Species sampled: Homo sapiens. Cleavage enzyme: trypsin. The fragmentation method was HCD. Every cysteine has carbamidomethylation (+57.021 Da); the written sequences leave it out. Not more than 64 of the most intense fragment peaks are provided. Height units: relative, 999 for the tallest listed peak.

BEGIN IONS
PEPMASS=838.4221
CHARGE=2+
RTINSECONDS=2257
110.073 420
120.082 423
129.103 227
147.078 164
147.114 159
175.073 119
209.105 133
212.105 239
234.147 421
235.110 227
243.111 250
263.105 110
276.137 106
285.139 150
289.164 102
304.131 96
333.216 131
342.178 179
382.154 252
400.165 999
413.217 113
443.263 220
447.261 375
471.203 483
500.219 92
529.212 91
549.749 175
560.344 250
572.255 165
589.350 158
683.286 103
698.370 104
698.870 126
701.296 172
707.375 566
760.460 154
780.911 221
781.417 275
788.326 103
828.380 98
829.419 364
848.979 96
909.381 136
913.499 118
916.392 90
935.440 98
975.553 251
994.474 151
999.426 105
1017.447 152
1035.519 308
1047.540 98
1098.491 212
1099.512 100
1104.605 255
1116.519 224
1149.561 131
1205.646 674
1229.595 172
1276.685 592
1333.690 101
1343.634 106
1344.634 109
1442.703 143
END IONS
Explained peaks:
imm(H): 110.073
imm(F): 120.082
y1-H2O: 129.103
y1: 147.114
int HA: 209.105
y2: 234.147
a2: 235.110
b2: 263.105
int FH: 285.139
y3: 333.216
b3-H2O: 382.154
b3: 400.165
y4: 447.261
b4: 471.203
b9-H2O²⁺: 500.219
b10-H2O²⁺: 549.749
y5: 560.344
b5: 572.255
b6-H2O: 683.286
y13-H2O²⁺: 698.370
y13-NH3²⁺: 698.870
b6: 701.296
y13²⁺: 707.375
y7: 760.460
y14²⁺: 780.911
y14²⁺ isotope: 781.417
b7: 788.326
p-H2O²⁺: 829.419
b8: 916.392
y9: 975.553
b9-H2O: 999.426
b10-H2O: 1098.491
y10: 1104.605
y11: 1205.646
b11: 1229.595
y12: 1276.685
b12: 1343.634
b12 isotope: 1344.634
b13: 1442.703
ID: DFHATESQTVLNVSK (prob. 99%)
Chemical formula: C72H114N20O26
Backbone bonds with an ion: 13 of 14
Protein: GRAM domain-containing protein 2B (GRAMD2B, Q96HH9)
Measured neutral mass: 1674.830 Da